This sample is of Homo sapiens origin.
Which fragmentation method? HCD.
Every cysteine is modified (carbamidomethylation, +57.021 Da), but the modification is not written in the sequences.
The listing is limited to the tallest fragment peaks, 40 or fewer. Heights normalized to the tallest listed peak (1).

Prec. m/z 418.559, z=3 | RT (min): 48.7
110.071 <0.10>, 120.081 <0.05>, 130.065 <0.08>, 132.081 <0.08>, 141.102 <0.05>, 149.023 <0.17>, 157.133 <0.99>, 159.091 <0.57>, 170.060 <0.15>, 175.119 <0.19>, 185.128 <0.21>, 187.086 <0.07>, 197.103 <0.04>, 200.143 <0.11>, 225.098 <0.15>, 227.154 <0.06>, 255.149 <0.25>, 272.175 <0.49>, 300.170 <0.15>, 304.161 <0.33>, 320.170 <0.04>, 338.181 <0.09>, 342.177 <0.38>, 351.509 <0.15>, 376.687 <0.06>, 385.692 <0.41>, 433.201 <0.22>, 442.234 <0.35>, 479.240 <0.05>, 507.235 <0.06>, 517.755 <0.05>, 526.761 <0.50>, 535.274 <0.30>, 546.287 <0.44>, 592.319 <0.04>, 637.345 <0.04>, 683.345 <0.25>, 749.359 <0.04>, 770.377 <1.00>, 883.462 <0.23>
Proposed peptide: ALWLSHLEER
Confidence: firm
Modified residues: none
Elemental formula: C57H88N16O16
From protein: Protein Smaug homolog 2 (SAMD4B, Q5PRF9)
Species: Homo sapiens
What each peak is:
y1: 175.119
y2: 304.161
y3: 433.201
y4: 546.287
y5: 683.345
y5^2: 342.177
y6: 770.377
y6^2: 385.692
y7: 883.462
y7^2: 442.234
y8^2: 535.274
b2: 185.128
y6-H2O^2: 376.687
y8-NH3^2: 526.761
a2: 157.133
SH-CO internal: 197.103
SH internal: 225.098
LW-CO internal: 272.175
LW internal: 300.170
LSH-H2O internal: 320.170
LSH internal: 338.181
immonium H: 110.071
immonium W: 159.091